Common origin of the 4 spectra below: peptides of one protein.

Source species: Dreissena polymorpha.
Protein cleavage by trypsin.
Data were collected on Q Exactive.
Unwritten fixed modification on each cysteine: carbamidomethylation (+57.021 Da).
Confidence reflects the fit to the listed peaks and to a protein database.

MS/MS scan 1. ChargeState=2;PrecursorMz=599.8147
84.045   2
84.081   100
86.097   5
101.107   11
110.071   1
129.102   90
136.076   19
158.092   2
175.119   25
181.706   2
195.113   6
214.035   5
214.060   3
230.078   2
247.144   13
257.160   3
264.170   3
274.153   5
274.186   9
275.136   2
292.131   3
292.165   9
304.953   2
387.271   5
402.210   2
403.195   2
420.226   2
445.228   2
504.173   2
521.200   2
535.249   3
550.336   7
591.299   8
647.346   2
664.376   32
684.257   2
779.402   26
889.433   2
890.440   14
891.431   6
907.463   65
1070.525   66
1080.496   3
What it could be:
1. KYQDNYIVR (confidence 0.99)
What each peak is: 175.119: y(1), 274.186: y(2), 387.271: y(3), 550.336: y(4), 664.376: y(5), 779.402: y(6), 907.463: y(7), 1070.525: y(8), 292.165: b(2), 420.226: b(3), 535.249: b(4), 158.092: y(1)-NH3, 257.160: y(2)-NH3, 647.346: y(5)-NH3, 890.440: y(7)-NH3, 445.228: y(7)-H2O++, 274.153: b(2)-H2O, 275.136: b(2)-NH3, 402.210: b(3)-H2O, 403.195: b(3)-NH3, 101.107: a(1), 264.170: a(2), 591.299: prec-NH3++, 230.078: internal-DN, 292.131: internal-YQ, 521.200: internal-YQDN, 84.045: imm(Q-NH3), 84.081: imm(K-NH3), 86.097: imm(L/I), 136.076: imm(Y)

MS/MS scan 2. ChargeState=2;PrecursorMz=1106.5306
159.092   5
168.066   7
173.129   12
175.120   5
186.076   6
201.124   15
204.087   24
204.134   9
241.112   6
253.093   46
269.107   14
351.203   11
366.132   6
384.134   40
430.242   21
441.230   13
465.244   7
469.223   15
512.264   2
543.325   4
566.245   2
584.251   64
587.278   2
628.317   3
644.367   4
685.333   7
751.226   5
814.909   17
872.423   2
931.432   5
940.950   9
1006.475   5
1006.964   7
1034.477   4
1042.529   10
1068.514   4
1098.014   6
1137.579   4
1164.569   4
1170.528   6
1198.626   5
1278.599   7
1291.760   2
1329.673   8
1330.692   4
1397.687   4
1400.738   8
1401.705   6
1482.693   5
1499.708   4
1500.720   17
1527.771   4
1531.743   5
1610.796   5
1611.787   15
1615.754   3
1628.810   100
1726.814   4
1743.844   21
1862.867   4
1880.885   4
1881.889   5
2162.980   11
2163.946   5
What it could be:
1. SIMHDPMAMRPFLGYNFGK (confidence 0.99)
What each peak is: 204.134: y(2), 351.203: y(3), 465.244: y(4), 628.317: y(5), 685.333: y(6), 1042.529: y(9), 1198.626: y(10), 1329.673: y(11), 1400.738: y(12), 1531.743: y(13), 1628.810: y(14), 814.909: y(14)++, 1743.844: y(15), 872.423: y(15)++, 1880.885: y(16), 940.950: y(16)++, 1006.475: y(17)++, 201.124: b(2), 469.223: b(4), 584.251: b(5), 1170.528: b(10), 931.432: b(16)++, 1611.787: y(14)-NH3, 1726.814: y(15)-NH3, 1862.867: y(16)-H2O, 566.245: b(5)-H2O, 173.129: a(2), 441.230: a(4), 1098.014: prec-NH3++, 241.112: internal-MH-CO, 253.093: internal-HD, 269.107: internal-MH, 384.134: internal-MHD, 587.278: internal-PMAMR, 1881.889: y(16) M+1

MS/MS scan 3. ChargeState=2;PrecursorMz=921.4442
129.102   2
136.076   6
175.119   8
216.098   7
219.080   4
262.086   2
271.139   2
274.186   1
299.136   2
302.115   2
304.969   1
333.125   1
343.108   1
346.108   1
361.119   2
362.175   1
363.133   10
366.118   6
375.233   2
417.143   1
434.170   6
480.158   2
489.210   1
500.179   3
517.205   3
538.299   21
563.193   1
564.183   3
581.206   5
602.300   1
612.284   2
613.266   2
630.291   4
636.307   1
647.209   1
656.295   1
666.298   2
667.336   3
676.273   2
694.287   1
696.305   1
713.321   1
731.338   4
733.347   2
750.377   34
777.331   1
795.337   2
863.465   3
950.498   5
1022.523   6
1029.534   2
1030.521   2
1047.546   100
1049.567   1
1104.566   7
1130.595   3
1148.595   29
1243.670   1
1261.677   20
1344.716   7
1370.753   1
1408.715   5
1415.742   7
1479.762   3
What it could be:
1. TNM[Oxidation]AM[Oxidation]LTPSIPDYTVR (confidence 0.99)
What each peak is: 175.119: y(1), 274.186: y(2), 375.233: y(3), 538.299: y(4), 750.377: y(6), 863.465: y(7), 950.498: y(8), 1047.546: y(9), 1148.595: y(10), 1261.677: y(11), 1408.715: y(12), 1479.762: y(13), 216.098: b(2), 363.133: b(3), 434.170: b(4), 581.206: b(5), 694.287: b(6), 795.337: b(7), 733.347: y(6)-NH3, 1029.534: y(9)-H2O, 1030.521: y(9)-NH3, 1243.670: y(11)-H2O, 1344.716: y(12)-CH4SO, 299.136: b(3)-CH4SO, 346.108: b(3)-NH3, 417.143: b(4)-NH3, 517.205: b(5)-CH4SO, 563.193: b(5)-H2O, 564.183: b(5)-NH3, 630.291: b(6)-CH4SO, 676.273: b(6)-H2O, 731.338: b(7)-CH4SO, 777.331: b(7)-H2O, 666.298: a(6), 219.080: internal-M[Oxidation]A, 262.086: internal-NM[Oxidation], 333.125: internal-NM[Oxidation]A, 362.175: internal-M[Oxidation]LT, 366.118: internal-M[Oxidation]AM[Oxidation], 480.158: internal-NM[Oxidation]AM[Oxidation], 136.076: imm(Y)

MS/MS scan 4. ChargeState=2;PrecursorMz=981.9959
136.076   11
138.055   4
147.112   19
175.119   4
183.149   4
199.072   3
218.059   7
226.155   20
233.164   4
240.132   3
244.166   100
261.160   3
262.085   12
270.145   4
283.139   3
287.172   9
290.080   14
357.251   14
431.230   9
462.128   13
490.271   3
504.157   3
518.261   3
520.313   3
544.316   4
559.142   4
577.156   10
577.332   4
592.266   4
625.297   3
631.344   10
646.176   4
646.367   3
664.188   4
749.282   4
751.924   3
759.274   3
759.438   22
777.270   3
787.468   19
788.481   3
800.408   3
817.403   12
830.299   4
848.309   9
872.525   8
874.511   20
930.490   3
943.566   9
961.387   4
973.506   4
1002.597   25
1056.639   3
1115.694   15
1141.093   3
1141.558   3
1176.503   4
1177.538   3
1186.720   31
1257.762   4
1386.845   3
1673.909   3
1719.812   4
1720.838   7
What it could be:
1. CEGDDSIAIKSPIGYLPK (confidence 0.99)
What each peak is: 147.112: y(1), 244.166: y(2), 357.251: y(3), 520.313: y(4), 577.332: y(5), 787.468: y(7), 874.511: y(8), 1002.597: y(9), 1115.694: y(10), 1186.720: y(11), 1386.845: y(13), 1673.909: y(16), 290.080: b(2), 462.128: b(4), 577.156: b(5), 664.188: b(6), 777.270: b(7), 848.309: b(8), 961.387: b(9), 1719.812: b(16), 226.155: y(2)-H2O, 559.142: b(5)-H2O, 646.176: b(6)-H2O, 830.299: b(8)-H2O, 262.085: a(2), 749.282: a(7), 431.230: internal-PIGY, 544.316: internal-PIGYL, 136.076: imm(Y)

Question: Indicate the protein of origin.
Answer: phosphoenolpyruvate carboxykinase (GTP) (DPMN_174514, A0A9D4E6I1).

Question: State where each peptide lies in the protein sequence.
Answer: KYQDNYIVR (89-97), TNMAMLTPSIPDYTVR (312-327), SIMHDPMAMRPFLGYNFGK (495-513), CEGDDSIAIKSPIGYLPK (564-581).

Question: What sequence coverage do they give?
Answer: Of 650 residues, they cover 62 (10%).